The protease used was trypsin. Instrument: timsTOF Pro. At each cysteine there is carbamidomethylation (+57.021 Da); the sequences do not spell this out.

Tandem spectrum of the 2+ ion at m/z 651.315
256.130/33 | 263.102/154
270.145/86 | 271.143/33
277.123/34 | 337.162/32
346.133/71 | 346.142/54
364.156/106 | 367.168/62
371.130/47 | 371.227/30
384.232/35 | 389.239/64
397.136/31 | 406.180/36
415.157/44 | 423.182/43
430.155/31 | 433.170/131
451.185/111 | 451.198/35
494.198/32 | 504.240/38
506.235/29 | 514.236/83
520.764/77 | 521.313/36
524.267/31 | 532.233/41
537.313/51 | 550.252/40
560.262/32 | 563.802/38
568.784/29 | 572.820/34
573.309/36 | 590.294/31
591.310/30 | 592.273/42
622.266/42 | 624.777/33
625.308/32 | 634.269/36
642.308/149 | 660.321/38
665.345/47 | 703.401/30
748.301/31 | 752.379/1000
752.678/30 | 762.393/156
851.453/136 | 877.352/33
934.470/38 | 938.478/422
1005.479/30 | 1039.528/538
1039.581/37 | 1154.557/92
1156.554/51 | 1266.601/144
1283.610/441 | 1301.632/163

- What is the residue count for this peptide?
  11 residues long.

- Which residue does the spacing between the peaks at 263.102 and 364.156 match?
  Delta = 101.054; match: threonine (T) (residue mass 101.048).

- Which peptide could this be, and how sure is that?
  - FDTSVSEFELK (near certain, 99%)

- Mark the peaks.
  263.102 → b2
346.142 → b3-H2O
364.156 → b3
371.227 → y3-H2O
389.239 → y3
433.170 → b4-H2O
451.185 → b4
532.233 → b5-H2O
550.252 → b5
568.784 → y10-H2O^2
642.308 → p-H2O^2
665.345 → y5
748.301 → b7-H2O
752.379 → y6
851.453 → y7
938.478 → y8
1039.528 → y9
1154.557 → y10
1301.632 → p

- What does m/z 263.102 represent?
  m/z 263.102 is due to b2, that is, the first 2 residues (FD), charge 1+.

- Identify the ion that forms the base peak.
  Peak m/z 752.379 -> y6: the last 6 residues (SEFELK), charge 1+.

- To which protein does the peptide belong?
  Putative transcription activator protein HfaB (hfaB, P27343), residues 114 to 124.

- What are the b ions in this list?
  b2, b3, b4 and b5.